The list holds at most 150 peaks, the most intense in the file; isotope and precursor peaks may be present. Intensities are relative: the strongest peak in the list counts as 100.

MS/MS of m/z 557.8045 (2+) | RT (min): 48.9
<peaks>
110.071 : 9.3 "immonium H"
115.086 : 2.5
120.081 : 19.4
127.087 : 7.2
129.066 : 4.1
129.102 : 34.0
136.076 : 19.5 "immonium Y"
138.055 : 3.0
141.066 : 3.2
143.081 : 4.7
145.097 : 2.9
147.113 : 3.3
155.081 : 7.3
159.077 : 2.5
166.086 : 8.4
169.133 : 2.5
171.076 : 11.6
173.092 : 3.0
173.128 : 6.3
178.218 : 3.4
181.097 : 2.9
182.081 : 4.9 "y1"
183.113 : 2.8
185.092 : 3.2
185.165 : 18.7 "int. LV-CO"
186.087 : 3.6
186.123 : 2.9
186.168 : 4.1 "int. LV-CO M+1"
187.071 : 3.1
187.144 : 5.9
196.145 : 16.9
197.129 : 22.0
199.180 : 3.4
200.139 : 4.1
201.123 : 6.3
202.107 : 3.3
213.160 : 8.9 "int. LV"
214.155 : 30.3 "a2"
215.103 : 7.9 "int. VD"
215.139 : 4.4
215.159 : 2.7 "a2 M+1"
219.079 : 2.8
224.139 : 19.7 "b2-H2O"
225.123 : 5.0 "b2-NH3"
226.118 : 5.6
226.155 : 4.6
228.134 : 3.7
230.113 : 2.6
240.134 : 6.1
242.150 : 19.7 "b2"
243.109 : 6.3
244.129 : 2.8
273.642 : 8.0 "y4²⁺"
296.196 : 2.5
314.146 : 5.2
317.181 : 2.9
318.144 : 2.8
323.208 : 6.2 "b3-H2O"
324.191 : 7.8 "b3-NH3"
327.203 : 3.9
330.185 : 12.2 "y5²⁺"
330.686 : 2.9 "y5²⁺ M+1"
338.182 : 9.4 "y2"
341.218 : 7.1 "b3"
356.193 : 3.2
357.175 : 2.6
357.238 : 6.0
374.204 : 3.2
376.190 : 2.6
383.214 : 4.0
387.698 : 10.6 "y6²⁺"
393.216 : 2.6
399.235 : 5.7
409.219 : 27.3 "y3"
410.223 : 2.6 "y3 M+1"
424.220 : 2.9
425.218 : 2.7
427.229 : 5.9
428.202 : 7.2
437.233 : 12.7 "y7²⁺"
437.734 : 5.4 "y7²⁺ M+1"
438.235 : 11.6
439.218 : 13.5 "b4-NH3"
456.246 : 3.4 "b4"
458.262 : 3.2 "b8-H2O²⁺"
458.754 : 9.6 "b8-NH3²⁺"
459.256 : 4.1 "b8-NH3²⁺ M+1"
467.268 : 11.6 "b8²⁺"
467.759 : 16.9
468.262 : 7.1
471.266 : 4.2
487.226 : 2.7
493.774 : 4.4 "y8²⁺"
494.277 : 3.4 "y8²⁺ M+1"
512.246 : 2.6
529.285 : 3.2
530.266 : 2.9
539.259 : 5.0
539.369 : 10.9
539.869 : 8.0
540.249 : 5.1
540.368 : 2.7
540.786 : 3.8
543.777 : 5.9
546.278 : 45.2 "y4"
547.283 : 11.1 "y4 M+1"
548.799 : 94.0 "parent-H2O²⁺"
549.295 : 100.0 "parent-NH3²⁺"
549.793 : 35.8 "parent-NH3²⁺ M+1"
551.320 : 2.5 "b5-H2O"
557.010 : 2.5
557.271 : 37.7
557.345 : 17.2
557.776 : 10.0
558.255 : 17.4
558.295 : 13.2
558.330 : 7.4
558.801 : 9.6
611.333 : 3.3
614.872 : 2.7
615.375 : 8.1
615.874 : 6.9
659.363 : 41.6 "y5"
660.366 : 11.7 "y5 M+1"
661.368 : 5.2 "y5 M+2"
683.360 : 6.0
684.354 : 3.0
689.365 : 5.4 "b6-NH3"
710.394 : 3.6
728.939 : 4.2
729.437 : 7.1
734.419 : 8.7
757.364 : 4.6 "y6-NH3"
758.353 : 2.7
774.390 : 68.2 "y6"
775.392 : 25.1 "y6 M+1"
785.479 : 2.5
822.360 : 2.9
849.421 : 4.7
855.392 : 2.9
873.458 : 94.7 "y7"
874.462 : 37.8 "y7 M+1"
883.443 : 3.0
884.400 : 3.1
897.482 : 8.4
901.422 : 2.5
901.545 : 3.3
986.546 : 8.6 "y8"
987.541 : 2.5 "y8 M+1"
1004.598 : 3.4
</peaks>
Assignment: QLVDLHARY
Est. probability: 0.99
Chemical formula: C50H79N15O14
Calculated monoisotopic mass: 1113.5931 Da
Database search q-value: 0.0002
Taxon: Homo sapiens
Neutral mass: 1113.594 Da

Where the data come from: Organism(s): Homo sapiens. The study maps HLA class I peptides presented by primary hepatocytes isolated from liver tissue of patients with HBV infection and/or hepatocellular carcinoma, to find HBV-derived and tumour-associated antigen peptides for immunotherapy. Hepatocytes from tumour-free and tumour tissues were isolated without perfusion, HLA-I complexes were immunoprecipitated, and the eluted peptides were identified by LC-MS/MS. Sample conditions: extract: HLA-I bound peptides (immunoprecipitation). Digestion: none; peptides measured without protease treatment. Instrument used: Orbitrap Fusion Lumos. Fragmentation used: HCD.